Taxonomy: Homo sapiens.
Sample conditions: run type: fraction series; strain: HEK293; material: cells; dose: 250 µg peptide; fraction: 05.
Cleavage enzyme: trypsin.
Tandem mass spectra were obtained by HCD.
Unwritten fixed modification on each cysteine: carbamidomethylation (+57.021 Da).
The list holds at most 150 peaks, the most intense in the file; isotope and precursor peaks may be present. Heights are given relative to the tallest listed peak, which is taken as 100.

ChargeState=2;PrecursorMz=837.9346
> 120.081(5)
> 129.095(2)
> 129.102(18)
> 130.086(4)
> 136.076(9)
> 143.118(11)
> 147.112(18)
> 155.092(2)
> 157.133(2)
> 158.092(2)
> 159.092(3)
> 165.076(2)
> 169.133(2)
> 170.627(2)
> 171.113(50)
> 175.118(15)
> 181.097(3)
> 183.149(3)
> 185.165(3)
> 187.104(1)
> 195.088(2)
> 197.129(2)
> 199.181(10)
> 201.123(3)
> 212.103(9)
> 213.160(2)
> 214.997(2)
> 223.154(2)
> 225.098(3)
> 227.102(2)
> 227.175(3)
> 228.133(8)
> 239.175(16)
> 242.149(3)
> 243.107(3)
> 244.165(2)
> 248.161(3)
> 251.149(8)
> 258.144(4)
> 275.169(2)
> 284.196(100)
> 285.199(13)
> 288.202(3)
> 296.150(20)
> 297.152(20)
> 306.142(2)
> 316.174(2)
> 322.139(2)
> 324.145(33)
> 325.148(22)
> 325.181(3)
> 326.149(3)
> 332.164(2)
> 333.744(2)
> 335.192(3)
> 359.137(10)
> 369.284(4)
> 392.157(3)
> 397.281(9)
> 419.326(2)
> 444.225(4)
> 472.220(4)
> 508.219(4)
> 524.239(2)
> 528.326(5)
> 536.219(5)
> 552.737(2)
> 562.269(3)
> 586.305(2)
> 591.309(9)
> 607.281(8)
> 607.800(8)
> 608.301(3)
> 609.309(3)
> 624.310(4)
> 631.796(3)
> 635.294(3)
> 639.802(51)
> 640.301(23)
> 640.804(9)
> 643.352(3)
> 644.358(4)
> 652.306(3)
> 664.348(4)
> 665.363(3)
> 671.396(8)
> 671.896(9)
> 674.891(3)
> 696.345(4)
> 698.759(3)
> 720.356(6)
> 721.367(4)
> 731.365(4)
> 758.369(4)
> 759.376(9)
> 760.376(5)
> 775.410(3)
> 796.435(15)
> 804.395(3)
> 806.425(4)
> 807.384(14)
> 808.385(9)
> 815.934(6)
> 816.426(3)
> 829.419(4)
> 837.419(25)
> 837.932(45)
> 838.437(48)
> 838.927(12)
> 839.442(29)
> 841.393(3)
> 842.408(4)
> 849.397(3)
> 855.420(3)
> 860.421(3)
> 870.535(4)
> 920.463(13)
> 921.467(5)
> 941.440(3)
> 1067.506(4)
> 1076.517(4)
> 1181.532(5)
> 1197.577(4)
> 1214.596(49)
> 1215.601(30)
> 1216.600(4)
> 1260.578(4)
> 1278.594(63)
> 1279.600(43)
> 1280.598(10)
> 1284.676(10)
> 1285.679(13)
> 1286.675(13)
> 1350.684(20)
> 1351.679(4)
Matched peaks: b3 284.196; y11 1278.594; y11++ 639.802; b2 171.113; y11-CH4SO 1214.596; y11 isotope 1279.600; y11-CH4SO isotope 1215.601; y11++ isotope 640.301; y1-H2O 129.102; y1 147.112; y7 807.384; b3 isotope 285.199; y8 920.463; a2 143.118; y11 2nd isotope 1280.598; LI-CO internal 199.181; PNM(+15.99) internal 359.137; y7 isotope 808.385; y5 591.309; b4 397.281; PN internal 212.103; y11++ 2nd isotope 640.804; y11-CH4SO++ 607.800; y6 720.356; y8 isotope 921.467; y11-H2O 1260.578; y1-NH3 130.086; y11-CH4SO 2nd isotope 1216.600; IPNM(+15.99) internal 472.220; y12++ 696.345; y12-CH4SO++ 664.348; a4 369.284; y9 1067.506; precursor-NH3++ 829.419; y11-CH4SO++ isotope 608.301; y3 335.192; LI internal 227.175; VL-CO internal 185.165; LS internal 201.123; y2 248.161; VL internal 213.160
ID: AVLIPNM(+15.99)LSEQQSTK
Certainty: 99%
Modified residues: oxidation on M7
Monoisotopic mass: 1673.8658 Da
Error: -6.7 ppm
Matched intensity: 51%
Bonds covered: 11 of 14
From protein: Zinc finger protein 518A (ZNF518A, Q6AHZ1)
Neutral mass: 1673.855 Da
Residues whose order the peaks leave open: A1-V2, P5-N6